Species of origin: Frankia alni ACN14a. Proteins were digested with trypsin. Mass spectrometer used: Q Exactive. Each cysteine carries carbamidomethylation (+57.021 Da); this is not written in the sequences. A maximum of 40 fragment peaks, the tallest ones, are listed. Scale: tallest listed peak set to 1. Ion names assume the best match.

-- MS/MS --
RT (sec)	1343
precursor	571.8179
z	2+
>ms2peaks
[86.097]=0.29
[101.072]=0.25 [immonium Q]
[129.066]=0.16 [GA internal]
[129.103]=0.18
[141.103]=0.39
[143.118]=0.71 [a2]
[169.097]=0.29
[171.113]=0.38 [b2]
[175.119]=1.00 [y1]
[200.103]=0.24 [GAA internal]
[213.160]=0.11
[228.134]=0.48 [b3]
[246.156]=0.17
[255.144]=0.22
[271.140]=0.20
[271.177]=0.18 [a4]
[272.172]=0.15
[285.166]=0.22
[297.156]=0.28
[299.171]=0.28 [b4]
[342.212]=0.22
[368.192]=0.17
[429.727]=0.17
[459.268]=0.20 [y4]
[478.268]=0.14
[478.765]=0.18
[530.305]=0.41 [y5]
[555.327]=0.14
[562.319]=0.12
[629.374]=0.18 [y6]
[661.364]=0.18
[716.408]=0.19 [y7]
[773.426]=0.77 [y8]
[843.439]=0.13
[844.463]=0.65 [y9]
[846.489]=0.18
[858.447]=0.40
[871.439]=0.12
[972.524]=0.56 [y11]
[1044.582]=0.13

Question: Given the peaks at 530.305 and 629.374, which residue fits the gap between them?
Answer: The residue mass of valine (V) is 99.068, which matches the gap of 99.069.

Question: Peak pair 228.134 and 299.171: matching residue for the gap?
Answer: The separation is 71.037, consistent with alanine (A) at residue mass 71.037.

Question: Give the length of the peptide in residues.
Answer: The peptide has 13 residues.

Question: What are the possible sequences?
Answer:
* AVGAAGSVAGQVR | confident, 99%

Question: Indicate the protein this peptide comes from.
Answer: Proteasome accessory factor C (FRAAL2881, Q0RLS9), residues 121 to 133.

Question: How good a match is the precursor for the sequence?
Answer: The deviation from the calculated m/z of 571.8175 is +0.8 ppm.

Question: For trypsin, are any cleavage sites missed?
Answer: Zero missed sites.